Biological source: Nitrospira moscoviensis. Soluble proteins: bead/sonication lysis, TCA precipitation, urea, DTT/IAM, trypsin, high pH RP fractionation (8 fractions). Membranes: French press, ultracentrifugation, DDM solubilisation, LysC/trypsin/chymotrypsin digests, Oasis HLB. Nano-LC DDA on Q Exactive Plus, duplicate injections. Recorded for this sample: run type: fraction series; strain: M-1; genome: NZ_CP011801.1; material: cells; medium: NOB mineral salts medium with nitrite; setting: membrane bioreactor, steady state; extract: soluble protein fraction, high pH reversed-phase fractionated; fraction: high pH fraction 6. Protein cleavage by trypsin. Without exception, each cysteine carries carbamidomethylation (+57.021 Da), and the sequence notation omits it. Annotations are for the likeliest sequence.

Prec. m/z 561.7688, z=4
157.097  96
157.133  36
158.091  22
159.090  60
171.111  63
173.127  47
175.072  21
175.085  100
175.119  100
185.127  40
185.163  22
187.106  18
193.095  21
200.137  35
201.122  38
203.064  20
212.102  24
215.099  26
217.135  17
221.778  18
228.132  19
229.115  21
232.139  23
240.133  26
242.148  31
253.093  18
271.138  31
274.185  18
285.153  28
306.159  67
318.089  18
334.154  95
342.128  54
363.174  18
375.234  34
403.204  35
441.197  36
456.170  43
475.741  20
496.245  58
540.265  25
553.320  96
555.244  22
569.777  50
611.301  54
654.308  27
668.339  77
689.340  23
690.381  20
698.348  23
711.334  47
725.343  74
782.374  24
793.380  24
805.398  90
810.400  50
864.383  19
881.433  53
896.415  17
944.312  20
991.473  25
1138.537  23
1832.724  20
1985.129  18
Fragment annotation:
175.119 y1
232.139 y2
553.320 y5
668.339 y6
805.398 y7
403.204 y7 2+
991.473 y8
496.245 y8 2+
1138.537 y9
569.777 y9 2+
698.348 y12 2+
334.154 b2
158.091 y1-NH3
689.340 y12-H2O 2+
306.159 a2
242.148 int. ALG
318.089 int. DSD
159.090 immonium W
Ranking:
  FWVDSDVGTVFWHDHALGR: firm
Modifications: none | Calculated mass: 2243.0548 Da | Precursor mass error: -3.9 ppm | Share of listed intensity explained: 38% | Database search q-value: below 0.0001 | Observed mass: 2243.046 Da | Residues the ladder does not order: F1-W2, V3-V7, G8-V10, H15-L17